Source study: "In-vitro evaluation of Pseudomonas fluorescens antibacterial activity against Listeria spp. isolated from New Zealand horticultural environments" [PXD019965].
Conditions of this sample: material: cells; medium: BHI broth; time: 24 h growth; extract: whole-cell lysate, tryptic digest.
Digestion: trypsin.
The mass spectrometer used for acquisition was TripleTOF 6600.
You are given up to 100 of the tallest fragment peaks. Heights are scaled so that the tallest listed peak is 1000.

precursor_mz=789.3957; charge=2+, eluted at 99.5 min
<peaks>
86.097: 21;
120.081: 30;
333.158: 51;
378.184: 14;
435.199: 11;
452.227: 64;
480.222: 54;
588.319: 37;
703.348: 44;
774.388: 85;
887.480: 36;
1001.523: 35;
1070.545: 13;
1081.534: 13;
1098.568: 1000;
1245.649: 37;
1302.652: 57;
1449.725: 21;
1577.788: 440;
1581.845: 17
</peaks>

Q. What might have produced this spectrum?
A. GAFGFPNLADNIWR (very strong, 99%)

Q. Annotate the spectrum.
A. 86.097 = L/I immonium, 120.081 = F immonium, 333.158 = b4, 452.227 = a5, 480.222 = b5, 588.319 = y4, 703.348 = y5, 774.388 = y6, 887.480 = y7, 1001.523 = y8, 1081.534 = y9-NH3, 1098.568 = y9, 1245.649 = y10, 1302.652 = y11, 1449.725 = y12, 1577.788 = parent

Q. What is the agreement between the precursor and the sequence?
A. The calculated m/z equals 789.3966; accordingly, the error equals -1.1 ppm.

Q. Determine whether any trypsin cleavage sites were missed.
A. Zero missed sites.

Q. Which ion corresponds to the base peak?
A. The peak at m/z 1098.568 is the ion y9, which here means the last 9 residues (PNLADNIWR), charge 1+.